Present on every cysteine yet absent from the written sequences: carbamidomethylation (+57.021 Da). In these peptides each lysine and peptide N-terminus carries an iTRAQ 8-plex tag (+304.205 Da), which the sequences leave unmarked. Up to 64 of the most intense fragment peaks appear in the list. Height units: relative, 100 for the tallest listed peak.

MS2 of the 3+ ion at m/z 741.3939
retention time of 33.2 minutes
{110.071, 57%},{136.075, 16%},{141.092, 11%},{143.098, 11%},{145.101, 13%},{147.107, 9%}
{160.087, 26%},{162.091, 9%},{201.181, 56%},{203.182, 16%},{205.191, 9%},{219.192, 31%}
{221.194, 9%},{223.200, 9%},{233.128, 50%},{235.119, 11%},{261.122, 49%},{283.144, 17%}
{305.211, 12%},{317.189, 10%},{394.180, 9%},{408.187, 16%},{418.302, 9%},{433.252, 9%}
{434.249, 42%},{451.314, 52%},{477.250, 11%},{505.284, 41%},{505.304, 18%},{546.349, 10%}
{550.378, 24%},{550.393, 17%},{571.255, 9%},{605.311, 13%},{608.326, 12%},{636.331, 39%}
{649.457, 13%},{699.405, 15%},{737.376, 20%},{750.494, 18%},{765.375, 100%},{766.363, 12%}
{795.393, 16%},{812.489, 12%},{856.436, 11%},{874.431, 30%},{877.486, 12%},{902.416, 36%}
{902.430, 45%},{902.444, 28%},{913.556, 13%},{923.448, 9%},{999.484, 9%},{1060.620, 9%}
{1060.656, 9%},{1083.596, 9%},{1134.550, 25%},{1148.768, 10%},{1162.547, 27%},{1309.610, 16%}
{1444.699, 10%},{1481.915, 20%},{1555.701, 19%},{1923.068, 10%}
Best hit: EAMEHPYFYTVVK, 0.99
Chemical formula: C90[13C]14H156N22[15N]2O27S
Theoretical neutral mass: 2221.1703 Da
Precursor error: -4.7 ppm
Intensity explained: 58%
Bond coverage: 12 of 12
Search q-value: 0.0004
Fragment matches:
ion	m/z
y1 +K	451.314
y2 +V	550.393
y3 +V	649.457
y4 +T	750.494
y5 +Y	913.556
y6 +F	1060.620
b1 +E	434.249
b2 +A	505.284
b3 +M	636.331
b4 +E	765.375
b5 +H	902.430
b6 +P	999.484
b7 +Y	1162.547
b8 +F	1309.610
b10-18	1555.701
a3	608.326
a4	737.376
a5	874.431
a7	1134.550
int(PY-28)	233.128
int(HP)	235.119
int(PY)	261.122
int(PYF)	408.187
int(PYFY)	571.255
imm H	110.071
imm Y	136.075
whole tag	305.211

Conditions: Derived from Mus musculus. Sample details: material: cultured fibroblast cells; time: 24 h treatment; medium: DMEM with 10% fetal bovine serum; mixed in run: normal NIH-3T3 and Ras-transformed NIH-3T3 cells treated with vehicle (DMSO), geldanamycin, PU-H71 or pochoxime A. enzyme=trypsin. Spectrometer: TripleTOF 5600.